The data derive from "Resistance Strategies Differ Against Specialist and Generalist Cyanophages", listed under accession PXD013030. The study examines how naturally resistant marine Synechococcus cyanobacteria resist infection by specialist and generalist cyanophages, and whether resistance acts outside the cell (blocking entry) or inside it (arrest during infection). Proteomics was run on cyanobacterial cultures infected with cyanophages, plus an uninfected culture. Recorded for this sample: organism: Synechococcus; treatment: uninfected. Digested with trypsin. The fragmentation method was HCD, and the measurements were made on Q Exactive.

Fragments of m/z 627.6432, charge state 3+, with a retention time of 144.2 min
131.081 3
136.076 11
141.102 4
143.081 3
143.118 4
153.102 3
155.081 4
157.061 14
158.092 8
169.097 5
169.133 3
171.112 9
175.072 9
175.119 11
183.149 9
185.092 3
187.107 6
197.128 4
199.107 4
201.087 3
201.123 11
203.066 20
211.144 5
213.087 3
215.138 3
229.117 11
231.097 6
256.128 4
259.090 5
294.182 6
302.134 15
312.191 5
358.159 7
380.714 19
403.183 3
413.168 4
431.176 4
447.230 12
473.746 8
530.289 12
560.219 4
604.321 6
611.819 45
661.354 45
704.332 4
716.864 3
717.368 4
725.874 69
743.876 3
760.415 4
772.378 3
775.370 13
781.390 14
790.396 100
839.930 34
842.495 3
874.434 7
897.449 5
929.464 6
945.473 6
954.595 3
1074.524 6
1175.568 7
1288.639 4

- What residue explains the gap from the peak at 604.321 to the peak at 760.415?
  The spacing of 156.094 matches arginine (R), whose residue mass is 156.101.

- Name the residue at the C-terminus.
  The residue is arginine (R).

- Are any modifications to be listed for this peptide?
  No, none.

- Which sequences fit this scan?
  1) SDVEEVYLADRPANFR: 99%

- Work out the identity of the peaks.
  {"136.076": "imm Y", "141.102": "internal PA-CO", "158.092": "y1-NH3", "169.097": "internal PA", "175.072": "a2", "175.119": "y1", "201.123": "internal VE-CO", "203.066": "b2", "229.117": "internal VE", "231.097": "internal EE-CO", "259.090": "internal EE", "302.134": "b3", "358.159": "internal VEE", "380.714": "y6++", "403.183": "a4", "413.168": "b4-H2O", "431.176": "b4", "473.746": "y8++", "530.289": "y9++", "560.219": "b5", "604.321": "y5", "611.819": "y10++", "661.354": "y11++", "716.864": "y12-H2O++", "717.368": "y12-NH3++", "725.874": "y12++", "760.415": "y6", "781.390": "y13-H2O++", "790.396": "y13++", "839.930": "y14++", "897.449": "y15++", "929.464": "y8-NH3"}

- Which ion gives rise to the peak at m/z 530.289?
  The peak at m/z 530.289 comes from y9++, that is, the last 9 residues (LADRPANFR), charge 2+.

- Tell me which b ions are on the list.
  b2, b3, b4 and b5.

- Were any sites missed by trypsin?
  Missed cleavages: none.

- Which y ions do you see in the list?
  y1, y5, y6, y8, y9, y10, y11, y12, y13, y14 and y15.